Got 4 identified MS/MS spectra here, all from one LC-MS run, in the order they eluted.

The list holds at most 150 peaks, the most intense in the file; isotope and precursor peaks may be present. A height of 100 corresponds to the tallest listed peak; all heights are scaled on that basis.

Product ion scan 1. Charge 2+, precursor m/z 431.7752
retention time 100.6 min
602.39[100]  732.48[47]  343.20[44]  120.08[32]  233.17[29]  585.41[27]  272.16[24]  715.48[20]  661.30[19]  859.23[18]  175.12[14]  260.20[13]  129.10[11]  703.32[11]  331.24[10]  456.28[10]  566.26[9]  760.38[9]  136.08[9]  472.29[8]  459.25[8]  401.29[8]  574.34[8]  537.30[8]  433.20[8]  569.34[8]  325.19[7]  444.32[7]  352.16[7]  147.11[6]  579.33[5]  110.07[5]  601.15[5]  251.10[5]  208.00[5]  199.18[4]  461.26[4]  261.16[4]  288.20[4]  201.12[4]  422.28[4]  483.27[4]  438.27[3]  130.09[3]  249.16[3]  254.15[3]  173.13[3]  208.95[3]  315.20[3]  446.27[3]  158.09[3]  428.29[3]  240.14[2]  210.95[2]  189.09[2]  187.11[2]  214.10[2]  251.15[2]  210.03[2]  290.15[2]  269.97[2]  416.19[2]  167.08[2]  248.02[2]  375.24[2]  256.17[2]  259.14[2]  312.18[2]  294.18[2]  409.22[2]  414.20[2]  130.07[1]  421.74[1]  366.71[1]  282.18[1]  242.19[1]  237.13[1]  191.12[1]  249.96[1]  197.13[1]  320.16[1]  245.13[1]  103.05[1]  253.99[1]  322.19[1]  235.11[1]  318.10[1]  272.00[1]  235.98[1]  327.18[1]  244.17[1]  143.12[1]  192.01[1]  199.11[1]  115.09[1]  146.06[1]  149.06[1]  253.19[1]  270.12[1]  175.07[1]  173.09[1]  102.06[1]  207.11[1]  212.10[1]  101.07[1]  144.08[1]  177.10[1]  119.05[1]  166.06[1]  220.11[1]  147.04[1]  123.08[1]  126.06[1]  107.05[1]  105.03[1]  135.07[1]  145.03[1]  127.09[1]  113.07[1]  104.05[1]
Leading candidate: FISALAIK
Certainty: confident, 99%
Mass error: +4.0 ppm | Source protein: Chloroquine resistance marker (BN1205_068900, B9Q8D8) | Residues: 793-800
Labelled peaks: 147.11 is y1; 260.20 is y2; 331.24 is y3; 444.32 is y4; 602.39 is y6; 715.48 is y7; 261.16 is b2; 129.10 is y1-H2O; 130.09 is y1-NH3; 242.19 is y2-H2O; 233.17 is a2; 254.15 is int. ISA-H2O; 256.17 is int. ALA; 272.16 is int. ISA; 343.20 is int. SALA; 120.08 is immonium F

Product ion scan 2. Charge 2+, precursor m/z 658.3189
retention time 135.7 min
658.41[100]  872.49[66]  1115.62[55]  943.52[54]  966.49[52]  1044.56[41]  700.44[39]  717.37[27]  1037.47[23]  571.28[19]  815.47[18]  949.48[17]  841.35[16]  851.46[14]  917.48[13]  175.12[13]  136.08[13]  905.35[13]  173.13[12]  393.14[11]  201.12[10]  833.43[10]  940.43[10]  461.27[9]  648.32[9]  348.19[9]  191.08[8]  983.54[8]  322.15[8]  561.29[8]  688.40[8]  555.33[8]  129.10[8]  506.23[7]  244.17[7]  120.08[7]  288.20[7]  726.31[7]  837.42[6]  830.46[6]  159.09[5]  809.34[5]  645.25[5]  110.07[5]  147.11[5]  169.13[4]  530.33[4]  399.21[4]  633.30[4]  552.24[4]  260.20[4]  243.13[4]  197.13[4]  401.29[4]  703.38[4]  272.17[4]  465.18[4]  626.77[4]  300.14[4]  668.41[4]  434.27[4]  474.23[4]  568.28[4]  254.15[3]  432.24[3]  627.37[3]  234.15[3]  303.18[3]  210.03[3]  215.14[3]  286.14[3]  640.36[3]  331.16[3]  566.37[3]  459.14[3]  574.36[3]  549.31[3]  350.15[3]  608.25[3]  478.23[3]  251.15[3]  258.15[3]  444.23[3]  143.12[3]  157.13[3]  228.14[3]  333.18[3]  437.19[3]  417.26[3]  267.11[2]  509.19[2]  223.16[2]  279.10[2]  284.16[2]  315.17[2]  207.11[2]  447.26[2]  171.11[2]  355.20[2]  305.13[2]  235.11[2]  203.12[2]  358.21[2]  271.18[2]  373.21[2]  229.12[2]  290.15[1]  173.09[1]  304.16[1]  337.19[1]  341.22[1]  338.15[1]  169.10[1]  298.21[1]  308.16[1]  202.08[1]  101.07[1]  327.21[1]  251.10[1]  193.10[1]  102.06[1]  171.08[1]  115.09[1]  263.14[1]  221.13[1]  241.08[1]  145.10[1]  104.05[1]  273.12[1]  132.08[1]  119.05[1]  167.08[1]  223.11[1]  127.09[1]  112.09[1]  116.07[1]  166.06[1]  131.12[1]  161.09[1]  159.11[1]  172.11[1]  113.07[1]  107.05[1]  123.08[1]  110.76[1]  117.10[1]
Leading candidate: YWDYNILNSK
Certainty: confident, 99%
Mass error: -0.9 ppm | Source protein: PAN domain-containing protein (BN1205_039290, B6KPA5) | Residues: 238-247
Labelled peaks: 147.11 is y1; 234.15 is y2; 348.19 is y3; 461.27 is y4; 574.36 is y5; 688.40 is y6; 851.46 is y7; 966.49 is y8; 350.15 is b2; 465.18 is b3; 129.10 is y1-H2O; 331.16 is y3-NH3; 949.48 is y8-NH3; 568.28 is y9-NH3^2; 322.15 is a2; 437.19 is a3; 136.08 is immonium Y; 159.09 is immonium W

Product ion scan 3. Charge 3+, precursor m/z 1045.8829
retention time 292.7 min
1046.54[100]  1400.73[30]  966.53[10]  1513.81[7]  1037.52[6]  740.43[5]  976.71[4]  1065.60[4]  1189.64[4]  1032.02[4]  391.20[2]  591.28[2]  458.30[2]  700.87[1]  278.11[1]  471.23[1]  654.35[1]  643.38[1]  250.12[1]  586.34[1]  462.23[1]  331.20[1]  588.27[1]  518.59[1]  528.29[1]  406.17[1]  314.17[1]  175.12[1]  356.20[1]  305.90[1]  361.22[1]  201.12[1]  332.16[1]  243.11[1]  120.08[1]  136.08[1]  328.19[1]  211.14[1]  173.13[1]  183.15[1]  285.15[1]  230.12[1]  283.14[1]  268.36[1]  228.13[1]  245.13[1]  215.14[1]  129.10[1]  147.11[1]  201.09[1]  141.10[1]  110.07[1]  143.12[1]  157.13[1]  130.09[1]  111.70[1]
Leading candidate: NYLAELNQYVTVDVLPDEKLTQEVVSR
Certainty: probable, 90%
Mass error: +4.2 ppm | Source protein: E1 ubiquitin-activating enzyme (TGVEG_290290, V4ZP46) | Residues: 99-125
Labelled peaks: 175.12 is y1; 361.22 is y3; 1400.73 is y12; 700.87 is y12^2; 1513.81 is y13; 278.11 is b2; 391.20 is b3; 462.23 is b4; 591.28 is b5; 250.12 is a2; 173.13 is int. VT-CO; 183.15 is int. LP-CO; 201.09 is int. AE; 201.12 is int. VT; 211.14 is int. LP; 215.14 is int. LT; 228.13 is int. LN; 243.11 is int. NQ; 314.17 is int. LAE; 328.19 is int. DVL; 406.17 is int. NQY; 136.08 is immonium Y

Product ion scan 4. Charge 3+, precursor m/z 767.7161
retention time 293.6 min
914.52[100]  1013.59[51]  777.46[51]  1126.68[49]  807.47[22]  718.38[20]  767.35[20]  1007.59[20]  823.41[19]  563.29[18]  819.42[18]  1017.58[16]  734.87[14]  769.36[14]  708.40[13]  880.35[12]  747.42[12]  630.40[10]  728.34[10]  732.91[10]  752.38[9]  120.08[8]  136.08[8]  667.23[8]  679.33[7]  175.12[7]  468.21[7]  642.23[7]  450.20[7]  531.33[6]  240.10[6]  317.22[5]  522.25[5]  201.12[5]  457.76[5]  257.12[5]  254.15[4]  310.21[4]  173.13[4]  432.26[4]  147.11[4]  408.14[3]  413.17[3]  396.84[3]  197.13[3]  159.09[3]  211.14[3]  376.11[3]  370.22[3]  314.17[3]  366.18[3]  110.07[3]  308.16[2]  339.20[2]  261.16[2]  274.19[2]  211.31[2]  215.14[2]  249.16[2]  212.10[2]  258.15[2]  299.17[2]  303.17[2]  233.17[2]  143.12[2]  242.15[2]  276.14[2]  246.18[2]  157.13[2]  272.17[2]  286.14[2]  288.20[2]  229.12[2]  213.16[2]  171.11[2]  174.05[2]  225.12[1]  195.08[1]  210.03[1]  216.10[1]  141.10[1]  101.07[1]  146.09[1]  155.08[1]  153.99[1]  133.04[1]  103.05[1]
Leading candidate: WSYDDVNVSDLSLVDYIAVK
Certainty: probable, 90%
Mass error: +2.3 ppm | Source protein: 40S ribosomal protein S5, putative (BN1205_102420, B9PPE8) | Residues: 11-30
Labelled peaks: 147.11 is y1; 246.18 is y2; 317.22 is y3; 708.40 is y6; 807.47 is y7; 1007.59 is y9; 667.23 is b5; 880.35 is b7; 136.08 is immonium Y; 159.09 is immonium W

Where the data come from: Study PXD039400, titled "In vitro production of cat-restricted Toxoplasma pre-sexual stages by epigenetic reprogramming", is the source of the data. The study covers Homo sapiens and Toxoplasma gondii RH. Conditions of this sample: strain: RH AP2XII-1 mAID / AP2XI-2 mAID; material: infected human foreskin fibroblast cells; genotype: AP2XII-1 and AP2XI-2 conditional double knockdown (auxin-inducible degron); treatment: indole-3-acetic acid (AP2 depletion); time: 48 h; medium: DMEM with 10% fetal bovine serum. Protein cleavage by trypsin. Run on Q Exactive HF.